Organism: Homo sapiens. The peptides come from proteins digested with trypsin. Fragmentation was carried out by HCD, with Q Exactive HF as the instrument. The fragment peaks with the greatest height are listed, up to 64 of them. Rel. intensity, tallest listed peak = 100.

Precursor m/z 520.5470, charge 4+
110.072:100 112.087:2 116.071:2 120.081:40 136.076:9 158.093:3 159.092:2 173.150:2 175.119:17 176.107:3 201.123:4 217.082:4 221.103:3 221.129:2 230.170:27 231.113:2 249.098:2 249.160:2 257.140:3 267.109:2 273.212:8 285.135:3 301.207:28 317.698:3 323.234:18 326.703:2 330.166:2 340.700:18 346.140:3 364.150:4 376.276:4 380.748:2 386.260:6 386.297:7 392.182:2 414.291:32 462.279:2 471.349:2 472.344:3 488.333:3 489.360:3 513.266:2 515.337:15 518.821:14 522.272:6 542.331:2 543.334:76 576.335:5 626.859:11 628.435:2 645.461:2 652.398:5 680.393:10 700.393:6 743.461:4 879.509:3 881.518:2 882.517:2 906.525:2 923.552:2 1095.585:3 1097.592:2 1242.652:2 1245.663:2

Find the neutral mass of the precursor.
The expression (m/z − 1.00728) × 4 evaluates to 2078.159 Da.

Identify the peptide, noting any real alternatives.
[+229.1629]-ALEHFTDLYDIK[+229.1629]R
How sure: very high, 99%
Next best: none

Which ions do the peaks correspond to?
- imm(H), 110.072
- imm(R-NH3), 112.087
- imm(F), 120.081
- imm(Y), 136.076
- y1-NH3, 158.093
- y1, 175.119
- int TD, 217.082
- intact tag, 230.170
- int EH-H2O, 249.098
- int HF-CO, 257.140
- int EH, 267.109
- a1, 273.212
- int HF, 285.135
- b1, 301.207
- y3 2+, 323.234
- int TDL, 330.166
- b4 2+, 340.700
- int FTD-H2O, 346.140
- int FTD, 364.150
- y4 2+, 380.748
- a2, 386.297
- int DLY, 392.182
- b2, 414.291
- y5 2+, 462.279
- int IK[+229.1629], 471.349
- b7-H2O 2+, 513.266
- a3, 515.337
- y6 2+, 518.821
- b7 2+, 522.272
- b3, 543.334
- y7 2+, 576.335
- y8 2+, 626.859
- y3-NH3, 628.435
- y3, 645.461
- a4, 652.398
- b4, 680.393
- y9 2+, 700.393
- y4-NH3, 743.461
- y5-NH3, 906.525
- y5, 923.552

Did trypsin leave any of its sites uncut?
1 left uncut: after K12.

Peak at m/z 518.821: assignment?
m/z 518.821 is y6 2+: the last 6 residues (LYDIKR), charge 2+.

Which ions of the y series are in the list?
y1, y3, y4, y5, y6, y7, y8 and y9.